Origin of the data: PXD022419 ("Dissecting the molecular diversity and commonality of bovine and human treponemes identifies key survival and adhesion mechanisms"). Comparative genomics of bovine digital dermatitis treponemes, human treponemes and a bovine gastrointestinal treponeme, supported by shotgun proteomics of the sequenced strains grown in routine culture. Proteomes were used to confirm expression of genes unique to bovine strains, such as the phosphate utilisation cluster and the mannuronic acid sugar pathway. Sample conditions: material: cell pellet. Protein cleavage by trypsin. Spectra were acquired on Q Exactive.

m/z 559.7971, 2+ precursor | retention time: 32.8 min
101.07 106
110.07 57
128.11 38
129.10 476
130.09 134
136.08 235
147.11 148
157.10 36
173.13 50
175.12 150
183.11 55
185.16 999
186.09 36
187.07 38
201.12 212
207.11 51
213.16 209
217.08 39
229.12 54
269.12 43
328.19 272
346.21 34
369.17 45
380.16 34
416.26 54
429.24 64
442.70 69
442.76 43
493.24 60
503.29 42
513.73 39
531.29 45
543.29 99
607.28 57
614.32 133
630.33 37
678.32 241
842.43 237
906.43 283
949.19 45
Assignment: IVDIANM(ox)QAK 99%
Modifications: oxidation on M7 | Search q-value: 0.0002 | Precursor neutral mass: 1117.580 Da | Residues whose order the peaks leave open: I1-V2, Q8-A9
Assignments: {"101.07": "Imm-Q", "129.10": "y1-H2O", "130.09": "y1-NH3", "147.11": "y1", "185.16": "a2", "186.09": "AN internal", "201.12": "y2-NH3", "213.16": "b2", "229.12": "DI internal", "328.19": "b3", "346.21": "y3", "429.24": "y4-CH4SO", "493.24": "y4", "543.29": "y5-CH4SO", "607.28": "y5", "614.32": "y6-CH4SO", "678.32": "y6", "842.43": "y8-CH4SO", "906.43": "y8"}